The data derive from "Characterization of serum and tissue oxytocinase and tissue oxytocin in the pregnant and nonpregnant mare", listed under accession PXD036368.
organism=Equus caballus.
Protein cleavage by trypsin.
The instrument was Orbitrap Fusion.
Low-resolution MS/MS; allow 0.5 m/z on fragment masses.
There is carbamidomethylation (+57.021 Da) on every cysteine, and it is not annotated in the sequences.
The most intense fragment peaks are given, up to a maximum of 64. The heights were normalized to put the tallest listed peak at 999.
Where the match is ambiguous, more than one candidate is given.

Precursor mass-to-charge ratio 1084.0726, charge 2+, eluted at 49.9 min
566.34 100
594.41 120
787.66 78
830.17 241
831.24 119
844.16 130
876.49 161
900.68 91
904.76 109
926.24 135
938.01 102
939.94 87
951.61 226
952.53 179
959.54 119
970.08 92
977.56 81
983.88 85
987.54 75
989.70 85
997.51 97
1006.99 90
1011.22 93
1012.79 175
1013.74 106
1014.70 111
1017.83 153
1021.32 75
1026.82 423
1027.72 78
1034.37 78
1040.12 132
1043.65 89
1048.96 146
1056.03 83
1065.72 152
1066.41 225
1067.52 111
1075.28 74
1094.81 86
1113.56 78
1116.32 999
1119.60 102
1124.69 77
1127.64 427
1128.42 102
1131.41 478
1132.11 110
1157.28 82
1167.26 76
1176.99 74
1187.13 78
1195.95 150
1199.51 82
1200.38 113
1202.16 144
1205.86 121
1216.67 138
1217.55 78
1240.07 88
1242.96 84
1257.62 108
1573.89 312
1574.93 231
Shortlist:
* FGLYLPLFKPSASTSAAVSGGP [fairly high]
Explained intensity: 20%; Bond coverage: 4 of 21; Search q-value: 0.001; Source protein: Electrogenic aspartate/glutamate antiporter SLC25A13, mitochondrial (SLC25A13, A0A3Q2KTP4); Position in protein: 666-687; Species: Equus caballus; Measured neutral mass: 2166.131 Da
Labelled peaks: y14 at 1216.67; y17 +PLF at 1573.89; y17²⁺ at 787.66; y18²⁺ +L at 844.16; b5 at 594.41; b8 +PLF at 951.61; b21²⁺ at 1026.82; a5 at 566.34; precursor-H2O²⁺ at 1075.28; y14 M+1 at 1217.55; y17 M+1 at 1574.93